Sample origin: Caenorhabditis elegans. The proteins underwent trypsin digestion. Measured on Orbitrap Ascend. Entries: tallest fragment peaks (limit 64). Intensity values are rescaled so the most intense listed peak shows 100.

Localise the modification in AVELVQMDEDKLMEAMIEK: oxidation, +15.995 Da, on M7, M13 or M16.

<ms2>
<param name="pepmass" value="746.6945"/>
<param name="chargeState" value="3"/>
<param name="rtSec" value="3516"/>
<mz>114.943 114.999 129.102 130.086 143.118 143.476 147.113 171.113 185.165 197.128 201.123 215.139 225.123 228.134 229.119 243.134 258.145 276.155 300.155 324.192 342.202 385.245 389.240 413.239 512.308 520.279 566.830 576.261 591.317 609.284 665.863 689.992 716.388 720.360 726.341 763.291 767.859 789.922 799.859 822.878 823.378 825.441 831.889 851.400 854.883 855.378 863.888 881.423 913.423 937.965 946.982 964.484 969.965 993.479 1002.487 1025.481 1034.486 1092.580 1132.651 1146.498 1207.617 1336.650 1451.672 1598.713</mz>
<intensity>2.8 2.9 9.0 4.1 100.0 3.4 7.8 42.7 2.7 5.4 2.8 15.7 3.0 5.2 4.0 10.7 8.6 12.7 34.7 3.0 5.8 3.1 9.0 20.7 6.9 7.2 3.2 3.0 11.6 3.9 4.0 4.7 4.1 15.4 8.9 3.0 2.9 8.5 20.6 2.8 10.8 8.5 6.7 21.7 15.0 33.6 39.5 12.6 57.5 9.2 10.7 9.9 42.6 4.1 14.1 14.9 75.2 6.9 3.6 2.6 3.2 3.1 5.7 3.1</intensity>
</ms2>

y12²⁺ at 726.341, y8 at 964.484 and y9 at 1092.580 can be matched with the modification on M7, but not with it on M13. y5 at 591.317, y6 at 720.360 and y7 at 851.400 will fit M7 but will not fit M16. M7 carries the modification: AVELVQM[+15.9949]DEDKLMEAMIEK.

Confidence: confident, 99%
Identified fragments: [(143.118, "a2"), (1034.486, "y17²⁺"), (913.423, "y15²⁺"), (171.113, "b2"), (969.965, "y16²⁺"), (863.888, "y14²⁺"), (300.155, "b3"), (855.378, "y14-NH3²⁺"), (851.400, "y7"), (413.239, "b4"), (799.859, "y13²⁺"), (215.139, "internal EL-CO"), (720.360, "y6"), (854.883, "y14-H2O²⁺"), (1025.481, "y17-H2O²⁺"), (1002.487, "y17-CH4SO²⁺"), (276.155, "y2"), (881.423, "y15-CH4SO²⁺"), (591.317, "y5"), (243.134, "internal EL"), (964.484, "y8"), (937.965, "y16-CH4SO²⁺"), (129.102, "y1-H2O"), (389.240, "y3"), (726.341, "y12²⁺"), (258.145, "y2-H2O"), (147.113, "y1"), (520.279, "y4"), (1092.580, "y9"), (512.308, "b5"), (831.889, "y14-CH4SO²⁺"), (342.202, "internal VEL"), (1451.672, "y12"), (228.134, "internal VQ"), (689.992, "y17³⁺"), (130.086, "y1-NH3"), (229.119, "internal VE"), (1207.617, "y10"), (1336.650, "y11"), (385.245, "a4"), (1598.713, "y13"), (225.123, "internal EL-H2O"), (324.192, "internal VEL-H2O"), (767.859, "y13-CH4SO²⁺"), (201.123, "internal VE-CO"), (1146.498, "b10")]